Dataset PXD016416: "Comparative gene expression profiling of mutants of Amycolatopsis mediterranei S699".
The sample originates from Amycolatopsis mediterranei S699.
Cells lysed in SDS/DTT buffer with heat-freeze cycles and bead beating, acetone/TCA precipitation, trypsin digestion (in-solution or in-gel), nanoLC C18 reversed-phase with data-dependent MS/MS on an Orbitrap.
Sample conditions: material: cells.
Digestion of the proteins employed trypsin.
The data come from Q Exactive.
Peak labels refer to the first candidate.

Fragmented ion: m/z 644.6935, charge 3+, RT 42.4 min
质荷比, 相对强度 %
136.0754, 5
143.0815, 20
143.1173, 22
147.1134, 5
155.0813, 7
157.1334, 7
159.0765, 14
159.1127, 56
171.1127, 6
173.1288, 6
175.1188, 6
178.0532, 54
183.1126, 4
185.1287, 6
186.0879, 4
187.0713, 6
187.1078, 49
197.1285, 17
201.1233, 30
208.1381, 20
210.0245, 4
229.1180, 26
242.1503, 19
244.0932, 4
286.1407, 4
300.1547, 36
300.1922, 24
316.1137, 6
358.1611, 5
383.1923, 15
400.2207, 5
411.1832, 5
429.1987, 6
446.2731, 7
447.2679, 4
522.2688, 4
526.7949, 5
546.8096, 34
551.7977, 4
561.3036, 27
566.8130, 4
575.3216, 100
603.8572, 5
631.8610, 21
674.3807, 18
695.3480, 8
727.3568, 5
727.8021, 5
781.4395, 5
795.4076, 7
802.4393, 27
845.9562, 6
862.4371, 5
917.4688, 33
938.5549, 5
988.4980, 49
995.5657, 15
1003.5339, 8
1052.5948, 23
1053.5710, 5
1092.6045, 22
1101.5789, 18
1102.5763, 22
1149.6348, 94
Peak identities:
b2	143.08
y1	147.11
y3^2	159.11
b3	242.15
internal-AVE	300.15
y3-17	300.19
internal-EEG	316.11
internal-VEE	358.16
internal-AVEE	429.20
y11^2	526.79
y12-17^2	566.81
y12^2	575.32
y13^2	631.86
y16^2	781.44
y17^2	845.96
y10	995.57
y11	1052.59
y12	1149.63
ID: AAVEEGILPGGGSALVH[Carbamidomethyl]AVK
Reliability: 65%
Runners-up: something unlisted, probability 35%
Neutral mass: 1931.059 Da